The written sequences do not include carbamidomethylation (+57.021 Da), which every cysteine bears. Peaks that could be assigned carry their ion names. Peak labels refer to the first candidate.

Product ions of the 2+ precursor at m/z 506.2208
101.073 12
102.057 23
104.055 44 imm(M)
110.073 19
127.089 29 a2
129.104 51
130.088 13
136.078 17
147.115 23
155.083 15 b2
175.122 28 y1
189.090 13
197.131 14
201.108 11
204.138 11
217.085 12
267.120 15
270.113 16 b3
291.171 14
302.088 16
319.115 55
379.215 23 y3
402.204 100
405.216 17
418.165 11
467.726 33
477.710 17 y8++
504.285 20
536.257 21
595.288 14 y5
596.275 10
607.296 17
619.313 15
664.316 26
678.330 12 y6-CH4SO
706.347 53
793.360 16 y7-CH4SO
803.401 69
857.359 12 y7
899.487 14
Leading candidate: GPDM[Oxidation]TDFGR [secure]
Molecular formula: C41H62N12O16S
Theoretical neutral mass: 1010.4127 Da
Precursor mass error: +14.1 ppm
Share of listed intensity explained: 24%
Backbone bonds with an ion: 6 of 8
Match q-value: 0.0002

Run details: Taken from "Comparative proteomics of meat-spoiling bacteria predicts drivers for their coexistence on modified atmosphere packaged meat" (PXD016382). Recorded for this sample: material: bacterial cells; medium: meat simulation medium; time: exponential growth phase. Digestion enzyme: trypsin. Spectra from Q Exactive HF-X, fragmentation method HCD.